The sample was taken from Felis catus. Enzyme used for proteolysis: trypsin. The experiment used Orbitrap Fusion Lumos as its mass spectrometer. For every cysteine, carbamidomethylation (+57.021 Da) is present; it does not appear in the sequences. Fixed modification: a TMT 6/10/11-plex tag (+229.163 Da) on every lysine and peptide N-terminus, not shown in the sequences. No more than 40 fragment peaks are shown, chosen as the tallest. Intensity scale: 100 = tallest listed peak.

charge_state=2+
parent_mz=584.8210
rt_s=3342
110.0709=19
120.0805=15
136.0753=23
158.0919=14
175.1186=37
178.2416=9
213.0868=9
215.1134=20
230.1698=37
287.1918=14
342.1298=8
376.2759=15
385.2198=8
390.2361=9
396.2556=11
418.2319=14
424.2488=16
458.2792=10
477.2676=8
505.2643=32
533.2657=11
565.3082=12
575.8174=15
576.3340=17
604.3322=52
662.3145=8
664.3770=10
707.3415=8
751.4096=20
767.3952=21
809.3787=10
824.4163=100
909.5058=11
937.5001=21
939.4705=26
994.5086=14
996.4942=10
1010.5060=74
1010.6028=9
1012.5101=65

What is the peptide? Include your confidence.
GMSVYGLGR
Assignment confidence: 0.99

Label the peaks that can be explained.
136.0753 Imm-Y | 158.0919 y1-NH3 | 175.1186 y1 | 215.1134 y2-NH3 | 230.1698 cleaved tag | 287.1918 b1 | 385.2198 y4-NH3 | 390.2361 a2 | 418.2319 b2 | 477.2676 a3 | 505.2643 b3 | 565.3082 y5 | 575.8174 parent-H2O++ | 576.3340 a4 | 604.3322 b4 | 664.3770 y6 | 751.4096 y7 | 767.3952 b5 | 824.4163 b6 | 909.5058 a7 | 937.5001 b7

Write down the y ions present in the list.
y1, y5, y6 and y7.

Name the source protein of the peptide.
Calponin (CNN3, A0ABI7Y7Y3), residues 320 to 328.

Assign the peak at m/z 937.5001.
The peak at m/z 937.5001 is b7: the first 7 residues (GMSVYGL), charge 1+.

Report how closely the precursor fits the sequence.
theoretical_mz=584.8209; error=+0.1 ppm.